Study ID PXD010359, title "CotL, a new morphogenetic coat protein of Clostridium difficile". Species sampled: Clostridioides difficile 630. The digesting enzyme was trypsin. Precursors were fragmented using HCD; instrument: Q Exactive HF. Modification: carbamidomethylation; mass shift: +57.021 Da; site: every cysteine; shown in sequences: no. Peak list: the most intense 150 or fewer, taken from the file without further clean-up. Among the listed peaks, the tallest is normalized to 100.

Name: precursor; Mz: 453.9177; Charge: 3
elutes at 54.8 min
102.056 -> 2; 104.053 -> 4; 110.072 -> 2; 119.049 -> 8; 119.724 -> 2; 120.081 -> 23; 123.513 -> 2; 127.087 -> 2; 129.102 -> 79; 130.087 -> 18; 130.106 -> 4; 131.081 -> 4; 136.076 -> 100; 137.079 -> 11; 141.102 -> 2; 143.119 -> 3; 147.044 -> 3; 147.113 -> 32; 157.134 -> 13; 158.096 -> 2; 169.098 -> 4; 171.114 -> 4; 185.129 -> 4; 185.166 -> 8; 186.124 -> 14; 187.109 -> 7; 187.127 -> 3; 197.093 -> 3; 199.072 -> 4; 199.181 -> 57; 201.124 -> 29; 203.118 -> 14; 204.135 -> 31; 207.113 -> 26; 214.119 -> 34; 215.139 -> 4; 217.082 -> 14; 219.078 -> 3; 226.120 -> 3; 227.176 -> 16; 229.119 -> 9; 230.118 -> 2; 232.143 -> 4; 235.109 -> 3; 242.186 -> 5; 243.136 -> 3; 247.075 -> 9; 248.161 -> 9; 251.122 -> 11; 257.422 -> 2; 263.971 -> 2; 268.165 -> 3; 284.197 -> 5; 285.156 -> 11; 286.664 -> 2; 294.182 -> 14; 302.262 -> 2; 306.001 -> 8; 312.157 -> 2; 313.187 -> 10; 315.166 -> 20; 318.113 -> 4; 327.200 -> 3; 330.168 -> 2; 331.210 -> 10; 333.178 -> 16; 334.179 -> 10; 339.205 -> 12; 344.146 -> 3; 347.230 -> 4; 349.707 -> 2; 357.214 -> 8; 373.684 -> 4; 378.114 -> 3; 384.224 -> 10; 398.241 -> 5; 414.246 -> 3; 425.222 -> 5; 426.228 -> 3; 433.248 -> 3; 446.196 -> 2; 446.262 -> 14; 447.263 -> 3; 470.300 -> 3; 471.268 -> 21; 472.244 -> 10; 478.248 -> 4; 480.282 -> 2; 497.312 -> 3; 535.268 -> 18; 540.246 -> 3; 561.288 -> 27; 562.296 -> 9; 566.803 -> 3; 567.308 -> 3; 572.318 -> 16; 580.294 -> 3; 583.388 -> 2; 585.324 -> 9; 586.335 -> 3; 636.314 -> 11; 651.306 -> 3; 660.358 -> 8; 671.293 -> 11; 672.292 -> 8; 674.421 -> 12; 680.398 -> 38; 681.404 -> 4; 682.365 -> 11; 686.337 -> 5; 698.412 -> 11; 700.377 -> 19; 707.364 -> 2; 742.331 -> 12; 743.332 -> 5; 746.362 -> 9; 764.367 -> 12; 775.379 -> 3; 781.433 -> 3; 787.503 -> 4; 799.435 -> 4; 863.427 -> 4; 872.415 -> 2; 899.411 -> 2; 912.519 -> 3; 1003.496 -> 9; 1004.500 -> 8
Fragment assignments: y2 +GR 232.143 | y3 +V 331.210 | y4 +M[Oxidation] 478.248 | y5 +G 535.268 | y6 +T 636.314 | y7 +A 707.364 | y8 +G 764.367 | y9 +V 863.427 | b2 +VN 214.119 | b3 +V 313.187 | b4 +A 384.224 | b5 +I 497.312 | y4-CH4SO 414.246 | y5-CH4SO 471.268 | y6-CH4SO 572.318 | y8-CH4SO 700.377 | y8-H2O 746.362 | y8-H2O^2+ 373.684 | b2-NH3 197.093 | b5-NH3 480.282 | a2 186.124 | imm. M 104.053 | a2 iso1 187.127
Call: VNVAIVGATGM[Oxidation]VGR (fairly high, 90%)
Precursor error: -2.0 ppm
Backbone bonds with an ion: 11 of 13
Protein: Aspartate-semialdehyde dehydrogenase (asd, Q17ZW9)
Neutral mass: 1358.731 Da
Order not fixed by the main ion series: V1-N2, G13-R14
Looks chimeric with: ILKDLDVDIEGK/3 at m/z 453.26, with y1 147.113 | y2 204.135 | b2 227.176 | y3 333.178 | y4 446.262 | b4 470.300 | y5 561.288 | y6 660.358 | b6 698.412 | y7 775.379 | y9 1003.496